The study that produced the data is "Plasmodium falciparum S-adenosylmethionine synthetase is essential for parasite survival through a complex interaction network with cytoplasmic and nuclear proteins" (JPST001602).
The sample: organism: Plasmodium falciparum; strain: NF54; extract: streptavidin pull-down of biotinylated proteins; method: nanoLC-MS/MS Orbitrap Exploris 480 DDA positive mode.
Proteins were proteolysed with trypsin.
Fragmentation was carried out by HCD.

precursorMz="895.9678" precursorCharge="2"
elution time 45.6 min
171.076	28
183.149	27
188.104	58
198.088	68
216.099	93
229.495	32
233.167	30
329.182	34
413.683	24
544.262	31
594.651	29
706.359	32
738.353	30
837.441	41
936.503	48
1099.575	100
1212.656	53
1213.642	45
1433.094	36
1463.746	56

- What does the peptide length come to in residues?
  A total of 15 residues.

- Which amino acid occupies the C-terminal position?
  Residue: lysine (K).

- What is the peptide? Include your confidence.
  NTISYLYVVVDETFK
Reliability: 0.99

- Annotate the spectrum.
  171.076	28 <unknown>
183.149	27 <unknown>
188.104	58 <a2+>
198.088	68 <b2-H2O+>
216.099	93 <b2+>
229.495	32 <unknown>
233.167	30 <unknown>
329.182	34 <b3+>
413.683	24 <unknown>
544.262	31 <unknown>
594.651	29 <unknown>
706.359	32 <unknown>
738.353	30 <unknown>
837.441	41 <y7+>
936.503	48 <y8+>
1099.575	100 <y9+>
1212.656	53 <y10+>
1213.642	45 <unknown>
1433.094	36 <unknown>
1463.746	56 <unknown>

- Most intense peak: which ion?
  The signal at m/z 1099.575 is annotated y9+: the last 9 residues (YVVVDETFK), charge 1+.

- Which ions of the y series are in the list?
  y7, y8, y9 and y10.